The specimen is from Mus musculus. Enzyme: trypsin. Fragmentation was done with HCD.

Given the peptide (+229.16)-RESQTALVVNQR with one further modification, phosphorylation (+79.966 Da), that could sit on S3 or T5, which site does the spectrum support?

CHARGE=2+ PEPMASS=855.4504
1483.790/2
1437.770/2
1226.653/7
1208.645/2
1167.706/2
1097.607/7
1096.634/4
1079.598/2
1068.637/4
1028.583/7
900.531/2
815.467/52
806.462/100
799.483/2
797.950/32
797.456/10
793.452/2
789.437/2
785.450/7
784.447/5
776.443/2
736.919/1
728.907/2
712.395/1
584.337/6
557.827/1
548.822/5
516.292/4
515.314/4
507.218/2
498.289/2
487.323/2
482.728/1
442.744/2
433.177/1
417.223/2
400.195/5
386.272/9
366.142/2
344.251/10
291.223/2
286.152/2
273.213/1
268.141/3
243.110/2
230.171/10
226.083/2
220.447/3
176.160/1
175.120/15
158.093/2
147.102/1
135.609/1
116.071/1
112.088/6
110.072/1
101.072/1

S3 bears the modification, and the peptide is (+229.16)-RES(+79.97)QTALVVNQR. Ion(s) y8 at 900.531 and y9 at 1028.583: match for S3, no match for T5.

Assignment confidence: 99%
Annotated peaks: 101.072 (imm(Q)), 112.088 (imm(R-NH3)), 158.093 (y1-NH3), 175.120 (y1), 230.171 (whole tag), 243.110 (NQ internal), 286.152 (y2-NH3), 386.272 (b1), 400.195 (y3-NH3), 417.223 (y3), 442.744 (b6-H3PO4++), 482.728 (b6-H2O++), 487.323 (a2), 498.289 (b2-NH3), 515.314 (b2), 516.292 (y4), 548.822 (b8-H3PO4++), 584.337 (b3-H3PO4), 712.395 (b4-H3PO4), 799.483 (y7), 806.462 (precursor-H3PO4++), 900.531 (y8), 1028.583 (y9), 1096.634 (b8-H3PO4), 1097.607 (y10-H3PO4), 1226.653 (y11-H3PO4)